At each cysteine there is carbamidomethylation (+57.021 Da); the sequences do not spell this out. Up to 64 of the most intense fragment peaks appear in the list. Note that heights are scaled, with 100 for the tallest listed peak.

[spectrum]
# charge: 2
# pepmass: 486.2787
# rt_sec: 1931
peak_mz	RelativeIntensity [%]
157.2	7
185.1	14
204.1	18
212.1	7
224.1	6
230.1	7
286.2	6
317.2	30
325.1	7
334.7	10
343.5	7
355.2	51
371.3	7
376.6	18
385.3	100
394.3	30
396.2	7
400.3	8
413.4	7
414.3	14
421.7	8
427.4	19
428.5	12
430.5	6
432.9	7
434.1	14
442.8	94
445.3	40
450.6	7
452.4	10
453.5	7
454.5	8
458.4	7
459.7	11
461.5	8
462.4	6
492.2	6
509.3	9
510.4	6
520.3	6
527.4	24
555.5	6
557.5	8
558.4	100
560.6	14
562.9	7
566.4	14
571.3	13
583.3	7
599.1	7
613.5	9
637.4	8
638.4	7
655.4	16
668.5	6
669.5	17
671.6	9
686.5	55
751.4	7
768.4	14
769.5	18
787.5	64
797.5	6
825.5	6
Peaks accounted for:
* 157.2 = a2
* 185.1 = b2
* 204.1 = y2
* 286.2 = b3
* 317.2 = y3
* 394.3 = y7(2+)
* 396.2 = b4-H2O
* 414.3 = b4
* 442.8 = y8(2+)
* 445.3 = y4
* 509.3 = b5-H2O
* 527.4 = b5
* 558.4 = y5
* 637.4 = b6-H2O
* 655.4 = b6
* 668.5 = y6-H2O
* 669.5 = y6-NH3
* 686.5 = y6
* 751.4 = b7-NH3
* 768.4 = b7
* 769.5 = y7-H2O
* 787.5 = y7
* 797.5 = a8
* 825.5 = b8
Leading candidate: SPTQLQLGK
Probability correct: 99%
Could also be: -
Mods: none; Elemental formula: C42H74N12O14; Calculated mass: 970.5447 Da; Mass error: -2.0 ppm; Explained intensity: 56%; Bond coverage: 8 of 8; From protein: Rho GTPase-activating protein 32 (Arhgap32, Q811P8); Position in protein: 952-960; Protein's organism: Mus musculus; Observed mass: 970.543 Da

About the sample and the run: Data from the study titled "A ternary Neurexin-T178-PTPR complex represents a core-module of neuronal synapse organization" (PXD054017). Species listed for the study: Mus musculus and Rattus norvegicus. Sample conditions: material: brain membrane fraction; treatment: affinity purification with anti-NRX1A; method: Orbitrap Elite, CID top10. Enzymatic digestion was performed using trypsin. Fragmentation was done with CID. Fragment masses are of low resolution, good to about 0.5 m/z.